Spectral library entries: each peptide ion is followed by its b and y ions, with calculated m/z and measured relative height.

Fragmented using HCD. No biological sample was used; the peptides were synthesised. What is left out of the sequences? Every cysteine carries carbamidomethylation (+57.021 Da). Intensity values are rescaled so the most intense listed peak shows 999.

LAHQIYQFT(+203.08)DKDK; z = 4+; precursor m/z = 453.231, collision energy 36
147.113	170	y1
185.128	40	b2
225.627	20	b4++
262.140	380	y2
322.187	440	b3
363.700	20	b6++
390.235	470	y3
450.246	999	b4
505.262	370	y4
563.330	789	b5
726.393	250	b6
854.452	80	b7

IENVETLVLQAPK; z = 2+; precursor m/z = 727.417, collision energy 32
147.113	130	y1
243.134	849	b2
244.166	529	y2
315.203	410	y3
357.177	919	b3
443.261	360	y4
456.245	160	b4
556.345	529	y5
585.288	40	b5
655.414	400	y6
686.336	60	b6
768.498	270	y7
799.420	30	b7
869.545	699	y8
898.488	40	b8
998.588	999	y9
1097.656	200	y10
1139.631	10	b10
1211.699	350	y11
1340.742	60	y12

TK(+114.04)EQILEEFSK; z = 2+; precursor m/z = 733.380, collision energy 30
147.113	90	y1
234.145	250	y2
344.193	330	b2
381.213	230	y3
414.235	10	b6++
473.235	250	b3
478.756	10	b7++
510.256	250	y4
601.294	90	b4
639.298	290	y5
682.856	220	y10++
714.378	130	b5
752.383	529	y6
827.462	70	b6
865.467	290	y7
956.505	60	b7
993.525	320	y8
1085.547	70	b8
1122.568	999	y9
1232.616	30	b9
1319.648	10	b10
1364.706	10	y10

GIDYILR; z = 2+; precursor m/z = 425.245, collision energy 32
171.113	180	b2
175.119	200	y1
286.140	70	b3
288.203	100	y2
401.287	160	y3
564.350	420	y4
679.377	999	y5

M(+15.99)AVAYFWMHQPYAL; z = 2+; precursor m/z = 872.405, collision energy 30
132.102	30	y1
203.139	40	y2
219.080	679	b2
318.148	999	b3
366.202	40	y3
389.185	240	b4
463.255	150	y4
552.249	50	b5
591.314	60	y5
641.281	60	b10++
728.373	110	y6
859.413	60	y7
1045.492	80	y8
1192.561	80	y9
1281.554	70	b10
1355.624	70	y10
1426.661	70	y11

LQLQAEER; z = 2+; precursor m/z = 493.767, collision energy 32
175.119	90	y1
242.150	440	b2
304.162	120	y2
316.654	10	y5++
355.234	40	b3
373.196	20	y6++
433.204	60	y3
437.225	20	y7++
504.241	230	y4
632.300	310	y5
745.384	999	y6
873.442	80	y7

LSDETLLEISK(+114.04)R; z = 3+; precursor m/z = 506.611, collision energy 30
175.119	100	y1
201.123	110	b2
252.648	20	y3++
309.190	90	y4++
316.150	30	b3
373.711	20	y5++
417.257	100	y2
430.253	80	y6++
445.193	30	b4
486.795	20	y7++
504.289	809	y3
537.319	10	y8++
546.241	230	b5
601.841	20	y9++
617.373	789	y4
659.325	280	b6
702.870	100	y11++
746.416	999	y5
772.409	80	b7
859.500	519	y6
901.451	70	b8
972.584	110	y7
1073.631	50	y8

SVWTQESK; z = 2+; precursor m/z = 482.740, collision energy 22
147.113	10	y1
187.108	529	b2
234.145	40	y2
363.187	20	y3
373.187	40	b3
389.690	649	y6++
439.224	20	y7++
474.235	70	b4
491.246	60	y4
592.294	210	y5
778.373	999	y6

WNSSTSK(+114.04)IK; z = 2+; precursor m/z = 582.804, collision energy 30
147.113	150	y1
260.197	90	y2
301.130	250	b2
388.162	50	b3
489.764	20	y8++
502.335	60	y3
589.367	170	y4
690.414	210	y5
777.446	310	y6
864.479	999	y7
978.521	460	y8

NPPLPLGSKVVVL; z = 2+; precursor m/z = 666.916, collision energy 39
132.102	191	y1
212.103	457	b2
231.170	425	y2
309.156	999	b3
422.240	372	b4
456.300	96	y9++
557.402	64	y5
609.895	32	y12++
689.398	21	b7
701.456	96	y7
776.430	53	b8
814.540	42	y8
904.525	21	b9
911.592	266	y9
1003.594	32	b10
1024.677	11	y10
1102.662	32	b11
1121.729	64	y11

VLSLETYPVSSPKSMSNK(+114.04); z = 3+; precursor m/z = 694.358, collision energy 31
213.160	759	b2
261.156	320	y1
300.192	310	b3
375.199	100	y2
462.231	110	y3
593.271	30	y4
638.322	739	y11++
680.303	40	y5
719.853	220	y12++
770.377	110	y13++
806.429	70	b7
808.398	40	y6
834.898	60	y14++
891.441	70	y15++
905.451	340	y7
934.957	120	y16++
992.483	210	y8
1079.515	320	y9
1178.583	80	y10
1275.636	999	y11
1438.699	60	y12

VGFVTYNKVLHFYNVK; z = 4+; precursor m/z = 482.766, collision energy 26
147.113	50	y1
157.097	120	b2
246.181	20	y2
304.166	110	b3
360.224	20	y3
404.211	70	y6++
460.753	20	y7++
475.594	10	y11+++
509.277	180	y12+++
510.287	40	y8++
523.287	50	y4
542.300	330	y13+++
574.335	50	y9++
591.323	220	y14+++
610.330	999	y15+++
631.356	140	y10++
670.356	130	y5
712.888	270	y11++
763.412	949	y12++
807.415	110	y6
812.946	400	y13++
841.938	30	b14++
909.483	20	b8
920.499	80	y7
1019.567	40	y8
1147.662	10	y9

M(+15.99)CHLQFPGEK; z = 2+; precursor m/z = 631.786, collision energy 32
147.113	380	y1
276.155	110	y2
308.073	140	b2
333.177	130	y3
343.641	40	b5++
430.230	999	y4
445.132	240	b3
478.253	460	y8++
494.212	70	b8++
558.269	120	y9++
577.298	330	y5
686.275	320	b5
705.357	210	y6
818.441	320	y7
833.343	340	b6
955.500	390	y8
987.418	60	b8
1115.530	70	y9